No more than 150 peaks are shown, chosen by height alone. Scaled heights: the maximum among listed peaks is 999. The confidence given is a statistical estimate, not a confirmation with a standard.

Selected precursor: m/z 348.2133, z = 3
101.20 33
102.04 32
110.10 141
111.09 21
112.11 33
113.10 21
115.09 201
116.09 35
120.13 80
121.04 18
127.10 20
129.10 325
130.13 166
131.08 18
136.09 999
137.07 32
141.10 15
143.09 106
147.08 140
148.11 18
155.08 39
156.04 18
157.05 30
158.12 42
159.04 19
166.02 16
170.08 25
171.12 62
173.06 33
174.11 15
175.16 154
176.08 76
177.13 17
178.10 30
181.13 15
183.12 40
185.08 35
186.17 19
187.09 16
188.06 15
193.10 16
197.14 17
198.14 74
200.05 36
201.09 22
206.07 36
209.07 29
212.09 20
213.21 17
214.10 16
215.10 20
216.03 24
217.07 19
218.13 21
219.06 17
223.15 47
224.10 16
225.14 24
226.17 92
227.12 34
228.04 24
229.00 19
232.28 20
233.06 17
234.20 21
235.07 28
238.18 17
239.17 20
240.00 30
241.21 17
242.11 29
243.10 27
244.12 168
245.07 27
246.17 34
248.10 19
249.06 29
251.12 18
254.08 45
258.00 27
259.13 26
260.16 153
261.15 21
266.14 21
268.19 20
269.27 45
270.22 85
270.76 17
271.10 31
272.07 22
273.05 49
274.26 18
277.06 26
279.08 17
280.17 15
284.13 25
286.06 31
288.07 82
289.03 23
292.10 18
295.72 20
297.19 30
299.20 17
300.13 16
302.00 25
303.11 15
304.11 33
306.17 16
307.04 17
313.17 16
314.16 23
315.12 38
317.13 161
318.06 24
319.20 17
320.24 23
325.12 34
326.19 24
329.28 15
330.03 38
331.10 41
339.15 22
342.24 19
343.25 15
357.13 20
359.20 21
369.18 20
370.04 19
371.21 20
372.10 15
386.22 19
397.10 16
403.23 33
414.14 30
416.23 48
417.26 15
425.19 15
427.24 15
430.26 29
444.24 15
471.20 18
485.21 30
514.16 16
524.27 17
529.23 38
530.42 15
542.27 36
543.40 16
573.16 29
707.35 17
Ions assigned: 147.08 y1, 260.16 y2, 317.13 y3, 416.23 y4, 244.12 y5 2+, 258.00 b3, 129.10 y1-H2O, 417.26 y4 M+1
Peptide call: GEAVAKAVGIK
Match probability: 65%
Other possibilities: none in contention
Neutral mass: 1041.618 Da

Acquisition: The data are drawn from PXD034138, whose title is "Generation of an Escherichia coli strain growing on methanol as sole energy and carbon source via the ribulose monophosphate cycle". Species sampled: Escherichia coli. Experimental condition: material: cells. Protease used: trypsin. Instrument for these spectra: Orbitrap Fusion Lumos. Fragments were measured at unit resolution, so match them within 0.5 m/z.